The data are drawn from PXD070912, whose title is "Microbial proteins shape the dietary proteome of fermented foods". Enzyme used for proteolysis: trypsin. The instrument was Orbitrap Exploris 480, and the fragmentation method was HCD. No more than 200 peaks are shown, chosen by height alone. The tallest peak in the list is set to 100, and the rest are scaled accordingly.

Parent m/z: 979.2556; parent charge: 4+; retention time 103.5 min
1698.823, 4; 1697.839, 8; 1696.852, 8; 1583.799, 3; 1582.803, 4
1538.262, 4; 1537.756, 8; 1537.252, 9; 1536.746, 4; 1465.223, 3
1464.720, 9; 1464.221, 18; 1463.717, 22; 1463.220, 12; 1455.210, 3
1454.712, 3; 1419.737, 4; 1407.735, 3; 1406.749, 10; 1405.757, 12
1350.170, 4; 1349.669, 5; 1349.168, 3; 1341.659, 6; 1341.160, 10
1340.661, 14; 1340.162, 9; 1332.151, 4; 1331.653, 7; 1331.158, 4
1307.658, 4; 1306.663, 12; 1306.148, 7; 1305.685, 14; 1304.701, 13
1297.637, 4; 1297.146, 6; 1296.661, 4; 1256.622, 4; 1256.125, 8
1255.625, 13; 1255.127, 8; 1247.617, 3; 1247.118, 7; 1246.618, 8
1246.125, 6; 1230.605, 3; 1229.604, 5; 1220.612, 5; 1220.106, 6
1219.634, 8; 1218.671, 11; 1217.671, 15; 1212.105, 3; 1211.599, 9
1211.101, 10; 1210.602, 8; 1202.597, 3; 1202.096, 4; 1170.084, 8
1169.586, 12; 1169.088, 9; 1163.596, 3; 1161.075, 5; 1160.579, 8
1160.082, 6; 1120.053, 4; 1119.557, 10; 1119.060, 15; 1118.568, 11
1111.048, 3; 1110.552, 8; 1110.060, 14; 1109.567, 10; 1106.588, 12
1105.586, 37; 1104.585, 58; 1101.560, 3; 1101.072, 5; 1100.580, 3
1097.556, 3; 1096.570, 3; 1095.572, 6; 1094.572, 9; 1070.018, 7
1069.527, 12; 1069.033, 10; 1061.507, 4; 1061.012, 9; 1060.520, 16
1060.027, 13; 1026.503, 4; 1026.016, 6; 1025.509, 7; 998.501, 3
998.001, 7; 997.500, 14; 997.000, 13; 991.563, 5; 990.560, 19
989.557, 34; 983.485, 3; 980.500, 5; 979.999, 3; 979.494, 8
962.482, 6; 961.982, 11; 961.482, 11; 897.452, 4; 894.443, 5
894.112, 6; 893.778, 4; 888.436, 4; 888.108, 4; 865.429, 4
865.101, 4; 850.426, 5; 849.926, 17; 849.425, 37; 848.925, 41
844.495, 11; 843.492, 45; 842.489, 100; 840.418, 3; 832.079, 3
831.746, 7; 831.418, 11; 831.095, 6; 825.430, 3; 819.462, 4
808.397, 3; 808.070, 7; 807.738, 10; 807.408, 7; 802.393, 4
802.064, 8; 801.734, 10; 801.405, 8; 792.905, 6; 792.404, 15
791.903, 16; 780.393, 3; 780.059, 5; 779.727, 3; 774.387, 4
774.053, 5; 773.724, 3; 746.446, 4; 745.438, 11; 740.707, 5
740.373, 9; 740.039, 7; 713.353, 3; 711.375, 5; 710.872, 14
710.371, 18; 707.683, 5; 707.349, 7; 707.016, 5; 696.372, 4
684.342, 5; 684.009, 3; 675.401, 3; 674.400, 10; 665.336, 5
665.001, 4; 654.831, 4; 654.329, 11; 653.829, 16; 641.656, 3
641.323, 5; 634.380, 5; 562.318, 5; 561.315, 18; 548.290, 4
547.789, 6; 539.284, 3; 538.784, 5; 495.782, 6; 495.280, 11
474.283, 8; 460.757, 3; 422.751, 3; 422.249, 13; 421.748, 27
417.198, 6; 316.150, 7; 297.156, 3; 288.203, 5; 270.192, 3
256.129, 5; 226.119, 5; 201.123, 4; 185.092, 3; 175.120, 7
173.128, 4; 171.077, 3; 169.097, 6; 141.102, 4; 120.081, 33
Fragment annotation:
175.12 y1+ +R
288.20 y2+ +L
474.28 y3+ +W
561.32 y4+ +S
674.40 y5+ +L
745.44 y6+ +A
842.49 y7+ +P
421.75 y7++
989.56 y8+ +F
495.28 y8++
1104.59 y9+ +D
1217.67 y10+ +L
1304.70 y11+ +S
1405.76 y12+ +T
270.19 b2+ +LR
634.38 b5+ +HNI
819.46 b7+ +GQ
460.76 b8++ +T
1094.57 b10+ +SS
547.79 b10++
1306.66 b12+ +PD
653.83 b12++
1419.74 b13+ +I
710.37 b13++
1582.80 b14+ +Y
791.90 b14++
1696.85 b15+ +N
848.93 b15++
897.45 b16++ +P
961.48 b17++ +Q
641.32 b17+++
997.00 b18++ +A
665.00 b18+++
1025.51 b19++ +G
684.01 b19+++
1069.03 b20++ +S
1118.57 b21++ +V
1169.09 b22++ +T
779.73 b22+++
1255.13 b24++ +TA
1349.17 b26++ +TS
1463.22 b28++ +LD
1536.75 b29++ +F
1100.58 y21-H2O++
538.78 b10-H2O++
840.42 b15-NH3++
1060.03 b20-H2O++
1160.08 b22-H2O++
1210.60 b23-H2O++
1246.13 b24-H2O++
1297.15 b25-NH3++
1340.16 b26-H2O++
1454.71 b28-NH3++
141.10 internal-PA-CO
169.10 internal-PA
173.13 internal-VT-CO
185.09 internal-SP
201.12 internal-VT
226.12 internal-PQ
297.16 internal-PQA
316.15 internal-SLD
417.20 internal-TSLD
120.08 F immonium
422.25 y7++ 13C
422.75 y7++ 13C2
495.78 y8++ 13C
539.28 b10-H2O++ 13C
548.29 b10++ 13C
562.32 y4+ 13C
641.66 b17+++ 13C
654.33 b12++ 13C
654.83 b12++ 13C2
665.34 b18+++ 13C
675.40 y5+ 13C
684.34 b19+++ 13C
710.87 b13++ 13C
711.38 b13++ 13C2
746.45 y6+ 13C
780.06 b22+++ 13C
780.39 b22+++ 13C2
792.40 b14++ 13C
792.91 b14++ 13C2
843.49 y7+ 13C
844.50 y7+ 13C2
849.43 b15++ 13C
849.93 b15++ 13C2
850.43 b15++ 13C3
961.98 b17++ 13C
962.48 b17++ 13C2
990.56 y8+ 13C
991.56 y8+ 13C2
997.50 b18++ 13C
998.00 b18++ 13C2
998.50 b18++ 13C3
1026.02 b19++ 13C
1060.52 b20-H2O++ 13C
1069.53 b20++ 13C
1095.57 b10+ 13C
1096.57 b10+ 13C2
1105.59 y9+ 13C
1106.59 y9+ 13C2
1119.06 b21++ 13C
1119.56 b21++ 13C2
1120.05 b21++ 13C3
1160.58 b22-H2O++ 13C
1161.08 b22-H2O++ 13C2
1169.59 b22++ 13C
1170.08 b22++ 13C2
1211.10 b23-H2O++ 13C
1211.60 b23-H2O++ 13C2
1212.11 b23-H2O++ 13C3
1218.67 y10+ 13C
1246.62 b24-H2O++ 13C
1247.12 b24-H2O++ 13C2
1247.62 b24-H2O++ 13C3
1255.63 b24++ 13C
1256.13 b24++ 13C2
1256.62 b24++ 13C3
1297.64 b25-NH3++ 13C
1307.66 b12+ 13C
1340.66 b26-H2O++ 13C
1341.16 b26-H2O++ 13C2
1341.66 b26-H2O++ 13C3
1349.67 b26++ 13C
1350.17 b26++ 13C2
1406.75 y12+ 13C
1455.21 b28-NH3++ 13C
1463.72 b28++ 13C
1464.22 b28++ 13C2
1464.72 b28++ 13C3
1537.25 b29++ 13C
1537.76 b29++ 13C2
1538.26 b29++ 13C3
1583.80 b14+ 13C
Suggested sequence: LRHNIGQTSSPDIYNPQAGSVTTATSLDFPALSWLR [99%]
Modifications: none
Molecular formula: C173H269N49O55
Calculated monoisotopic mass: 3912.9759 Da
Explained intensity: 79%
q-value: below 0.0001
Neutral mass: 3912.993 Da
Stretches of unproven order: L1-R2, H3-I5, G6-Q7, P11-D12, T23-A24